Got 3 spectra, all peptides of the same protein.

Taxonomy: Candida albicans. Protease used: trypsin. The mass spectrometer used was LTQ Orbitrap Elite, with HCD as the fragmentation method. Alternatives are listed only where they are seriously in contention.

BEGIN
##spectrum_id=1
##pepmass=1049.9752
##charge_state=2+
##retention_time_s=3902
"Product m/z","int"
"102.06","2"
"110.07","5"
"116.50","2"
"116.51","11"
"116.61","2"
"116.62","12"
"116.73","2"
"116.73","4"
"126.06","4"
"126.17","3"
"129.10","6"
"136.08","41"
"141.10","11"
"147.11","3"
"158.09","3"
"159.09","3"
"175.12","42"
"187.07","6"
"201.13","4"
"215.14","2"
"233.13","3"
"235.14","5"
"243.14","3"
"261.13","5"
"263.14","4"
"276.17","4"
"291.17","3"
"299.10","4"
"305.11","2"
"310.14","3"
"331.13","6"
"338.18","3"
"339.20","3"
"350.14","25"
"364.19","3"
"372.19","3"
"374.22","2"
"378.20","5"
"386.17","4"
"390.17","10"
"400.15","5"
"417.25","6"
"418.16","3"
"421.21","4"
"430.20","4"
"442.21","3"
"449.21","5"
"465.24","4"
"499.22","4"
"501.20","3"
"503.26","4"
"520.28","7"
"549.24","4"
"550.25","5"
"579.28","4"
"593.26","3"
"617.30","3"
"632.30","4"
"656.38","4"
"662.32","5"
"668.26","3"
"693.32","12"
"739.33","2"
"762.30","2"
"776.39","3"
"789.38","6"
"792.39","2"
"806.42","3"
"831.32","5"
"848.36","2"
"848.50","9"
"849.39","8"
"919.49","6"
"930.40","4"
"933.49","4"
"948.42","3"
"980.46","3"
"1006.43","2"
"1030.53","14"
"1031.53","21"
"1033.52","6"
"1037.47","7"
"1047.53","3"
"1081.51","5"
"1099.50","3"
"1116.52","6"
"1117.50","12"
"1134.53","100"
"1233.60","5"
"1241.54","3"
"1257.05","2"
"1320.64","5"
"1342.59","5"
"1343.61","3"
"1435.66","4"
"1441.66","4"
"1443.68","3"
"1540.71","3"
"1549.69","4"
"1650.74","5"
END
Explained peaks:
y1: 147.11
y3: 291.17
y4: 378.20
y5: 465.24
y6: 579.28
y7: 693.32
y8: 792.39
y10: 980.46
y11: 1037.47
y12: 1134.53
y13: 1233.60
y13++: 617.30
y14: 1320.64
y15: 1435.66
y16: 1549.69
y17: 1650.74
b2: 187.07
b3: 350.14
b4: 449.21
b5: 550.25
y1-H2O: 129.10
y12-H2O: 1116.52
y12-NH3: 1117.50
y19-NH3++: 948.42
b7-NH3: 762.30
b8-H2O: 848.36
a4: 421.21
internal VT: 201.13
internal YV-CO: 235.14
internal YV: 263.14
internal TND: 331.13
internal YVT: 364.19
internal TNDS: 418.16
internal VTND: 430.20
internal PGMGV: 442.21
immonium E: 102.06
immonium Y: 136.08
Matches: {"GEYVTNDSVPGMGVNNSSGSK": 0.99}

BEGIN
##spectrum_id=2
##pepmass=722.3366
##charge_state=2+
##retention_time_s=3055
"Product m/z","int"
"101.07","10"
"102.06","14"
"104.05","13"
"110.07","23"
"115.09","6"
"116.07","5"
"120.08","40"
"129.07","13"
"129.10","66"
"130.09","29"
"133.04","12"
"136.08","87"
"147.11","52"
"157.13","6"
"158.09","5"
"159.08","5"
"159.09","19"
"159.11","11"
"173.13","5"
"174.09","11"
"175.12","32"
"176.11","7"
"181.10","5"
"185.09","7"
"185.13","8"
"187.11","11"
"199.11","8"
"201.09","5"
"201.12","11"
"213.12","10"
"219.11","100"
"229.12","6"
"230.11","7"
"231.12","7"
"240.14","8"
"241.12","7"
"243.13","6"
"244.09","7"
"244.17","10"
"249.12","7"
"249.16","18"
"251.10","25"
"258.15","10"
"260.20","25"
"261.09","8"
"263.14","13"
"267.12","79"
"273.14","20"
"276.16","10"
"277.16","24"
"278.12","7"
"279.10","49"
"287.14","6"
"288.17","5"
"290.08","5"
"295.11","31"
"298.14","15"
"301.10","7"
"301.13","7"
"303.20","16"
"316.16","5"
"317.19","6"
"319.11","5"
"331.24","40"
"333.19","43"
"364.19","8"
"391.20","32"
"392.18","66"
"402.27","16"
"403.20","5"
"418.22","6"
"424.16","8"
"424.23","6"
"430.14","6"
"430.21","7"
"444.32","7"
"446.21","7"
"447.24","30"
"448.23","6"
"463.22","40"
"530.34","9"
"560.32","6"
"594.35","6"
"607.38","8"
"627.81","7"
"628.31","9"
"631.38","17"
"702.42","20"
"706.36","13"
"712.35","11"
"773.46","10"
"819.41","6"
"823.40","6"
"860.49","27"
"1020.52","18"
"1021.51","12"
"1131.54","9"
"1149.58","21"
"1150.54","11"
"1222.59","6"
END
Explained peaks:
y1: 147.11
y3: 303.20
y4: 402.27
y5: 530.34
y6: 631.38
y7: 702.42
y8: 773.46
y9: 860.49
y10: 1020.52
b2: 295.11
b3: 424.16
y1-H2O: 129.10
y1-NH3: 130.09
y11-H2O: 1131.54
a2: 267.12
internal SAA: 230.11
internal C(+57.02)SA-H2O: 301.10
internal C(+57.02)SA: 319.11
immonium Q: 101.07
immonium E: 102.06
immonium M: 104.05
immonium C(cam): 133.04
immonium Y: 136.08
Matches: {"YMEC(+57.02)SAATQVGVK": 0.99}

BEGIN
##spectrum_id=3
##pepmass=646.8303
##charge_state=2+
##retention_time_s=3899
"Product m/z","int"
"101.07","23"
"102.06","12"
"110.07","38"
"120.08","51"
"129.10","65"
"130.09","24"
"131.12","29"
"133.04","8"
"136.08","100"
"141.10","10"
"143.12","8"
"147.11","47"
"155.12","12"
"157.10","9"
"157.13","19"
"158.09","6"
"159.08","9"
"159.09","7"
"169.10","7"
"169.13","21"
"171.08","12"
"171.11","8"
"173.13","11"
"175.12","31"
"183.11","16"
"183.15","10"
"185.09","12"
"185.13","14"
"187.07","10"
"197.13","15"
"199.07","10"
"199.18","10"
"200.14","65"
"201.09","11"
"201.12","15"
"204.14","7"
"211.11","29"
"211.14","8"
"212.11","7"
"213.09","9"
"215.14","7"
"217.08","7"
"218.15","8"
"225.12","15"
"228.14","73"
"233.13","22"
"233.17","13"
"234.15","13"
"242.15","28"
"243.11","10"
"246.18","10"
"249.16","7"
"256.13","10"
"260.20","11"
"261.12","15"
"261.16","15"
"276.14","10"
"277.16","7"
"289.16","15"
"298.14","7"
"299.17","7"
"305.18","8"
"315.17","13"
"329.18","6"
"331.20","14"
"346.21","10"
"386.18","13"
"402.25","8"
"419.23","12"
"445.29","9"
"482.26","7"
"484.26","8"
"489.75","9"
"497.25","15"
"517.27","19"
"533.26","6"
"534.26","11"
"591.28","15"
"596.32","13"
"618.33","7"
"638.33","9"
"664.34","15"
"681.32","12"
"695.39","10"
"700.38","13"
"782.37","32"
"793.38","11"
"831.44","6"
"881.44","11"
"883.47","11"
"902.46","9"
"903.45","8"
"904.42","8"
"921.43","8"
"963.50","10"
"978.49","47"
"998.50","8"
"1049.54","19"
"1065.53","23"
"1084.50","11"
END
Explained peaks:
y1: 147.11
y2: 234.15
y4: 419.23
y5: 534.26
y6: 681.32
y7: 782.37
y8: 881.44
y9: 978.49
y9++: 489.75
y10: 1065.53
y10++: 533.26
b2: 228.14
b3: 315.17
y1-H2O: 129.10
y1-NH3: 130.09
b2-NH3: 211.11
b3-NH3: 298.14
a2: 200.14
immonium Q: 101.07
immonium F: 120.08
Matches: {"NLSPVTFDQGSK": 0.99}
Looks chimeric with: IPYQEFPDASK [z=2] - b2 211.14, y3 305.18, y5 517.27, y6 664.34, y7 793.38, y8 921.43, y9 1084.50

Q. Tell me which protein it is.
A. Rho family GTPase (RAC1, A0A1D8PDV5).

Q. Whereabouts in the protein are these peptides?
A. NLSPVTFDQGSK (134-145), YMECSAATQVGVK (155-167), GEYVTNDSVPGMGVNNSSGSK (186-206).

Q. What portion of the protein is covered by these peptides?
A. Residue count: 46 covered of 236 total (19%).